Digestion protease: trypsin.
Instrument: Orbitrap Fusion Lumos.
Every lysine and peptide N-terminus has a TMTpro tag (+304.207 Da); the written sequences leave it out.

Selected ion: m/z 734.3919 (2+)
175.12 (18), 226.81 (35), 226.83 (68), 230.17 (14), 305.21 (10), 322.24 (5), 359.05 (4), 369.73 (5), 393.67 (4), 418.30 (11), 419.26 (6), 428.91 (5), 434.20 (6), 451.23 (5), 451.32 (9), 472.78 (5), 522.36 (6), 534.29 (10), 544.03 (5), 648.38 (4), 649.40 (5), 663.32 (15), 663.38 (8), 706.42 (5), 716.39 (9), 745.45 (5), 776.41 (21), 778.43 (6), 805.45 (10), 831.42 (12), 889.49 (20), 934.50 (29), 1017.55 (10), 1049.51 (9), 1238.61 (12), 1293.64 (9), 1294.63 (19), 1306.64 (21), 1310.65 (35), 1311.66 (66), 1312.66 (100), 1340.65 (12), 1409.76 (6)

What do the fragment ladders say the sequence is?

Precursor record: m/z 734.3919 | charge 2+ | neutral mass 1466.769 Da.

y series, reading in from the C-terminus, initial value water plus a proton (19.018):
y1 175.12: +156.10 = R
y3 451.23: +276.11 = a gap, perhaps E + F
y 805.45: +354.22 = residues not identified by this step
y 934.50: +129.05 = E
y 1049.51: +115.01 = D
Difference between MH+ and the last y ion: 418.27 = N with the terminal +304.21

b series from the N-terminal end, starting value H+ (1.007):
b1 419.26: +418.25 = N with the terminal +304.21
b2 534.29: +115.03 = D
b3 663.32: +129.03 = E
b4 776.41: +113.09 = L/I
b5 889.49: +113.08 = L/I
b6 1017.55: +128.06 = Q
End of the b ladder to MH+ - H2O: 432.22 = residues not identified by this step

The steps fix NDELLQ{276.11}R, where a mass stands for residues that they leave open. Each L may be isoleucine.

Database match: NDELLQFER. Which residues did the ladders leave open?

The gap of 276.11 is FE, calculated 276.111.
The whole peptide comes to 1466.769 Da, against 1466.769 measured.

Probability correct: 99%
Annotation: y1 (175.12); y3 (451.23); y6 (805.45); y7 (934.50); y8 (1049.51); b1 (419.26); b2 (534.29); b3 (663.32); b4 (776.41); b5 (889.49); b6 (1017.55); y3-NH3 (434.20); whole tag (305.21)